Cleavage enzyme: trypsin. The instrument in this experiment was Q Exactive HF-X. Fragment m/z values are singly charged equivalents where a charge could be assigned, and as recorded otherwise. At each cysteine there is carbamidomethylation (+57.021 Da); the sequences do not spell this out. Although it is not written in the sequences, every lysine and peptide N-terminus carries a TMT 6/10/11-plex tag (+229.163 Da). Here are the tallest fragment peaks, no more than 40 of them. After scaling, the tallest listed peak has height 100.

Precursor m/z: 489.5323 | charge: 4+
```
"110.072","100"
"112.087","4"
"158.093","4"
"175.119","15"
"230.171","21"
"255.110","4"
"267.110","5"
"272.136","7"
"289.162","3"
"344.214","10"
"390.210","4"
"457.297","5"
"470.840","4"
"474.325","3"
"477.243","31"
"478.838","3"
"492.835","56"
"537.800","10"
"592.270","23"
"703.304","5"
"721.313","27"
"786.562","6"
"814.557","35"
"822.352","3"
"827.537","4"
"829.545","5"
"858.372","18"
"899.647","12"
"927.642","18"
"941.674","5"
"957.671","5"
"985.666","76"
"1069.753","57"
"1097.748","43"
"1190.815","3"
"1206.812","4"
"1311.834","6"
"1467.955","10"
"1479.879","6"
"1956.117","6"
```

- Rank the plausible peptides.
  1. NLKLGIHEDSTNR [99%]

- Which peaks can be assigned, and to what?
    175.119 y(1)
  289.162 y(2)
  390.210 y(3)
  477.243 y(4)
  592.270 y(5)
  721.313 y(6)
  858.372 y(7)
  344.214 b(1)
  457.297 b(2)
  814.557 b(3)
  927.642 b(4)
  492.835 b(5)^2
  1097.748 b(6)
  158.093 y(1)-NH3
  272.136 y(2)-NH3
  703.304 y(6)-H2O
  786.562 a(3)
  899.647 a(4)
  1069.753 a(6)
  267.110 int. HE
  110.072 immonium H
  112.087 immonium R-NH3
  230.171 cleaved tag

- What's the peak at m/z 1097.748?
  Assignment for m/z 1097.748: b(6), i.e. the first 6 residues (NLKLGI), charge 1+.

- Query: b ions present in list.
  b1, b2, b3, b4, b5 and b6.

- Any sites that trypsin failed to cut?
  1 left uncut: after K3.

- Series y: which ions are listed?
  y1, y2, y3, y4, y5, y6 and y7.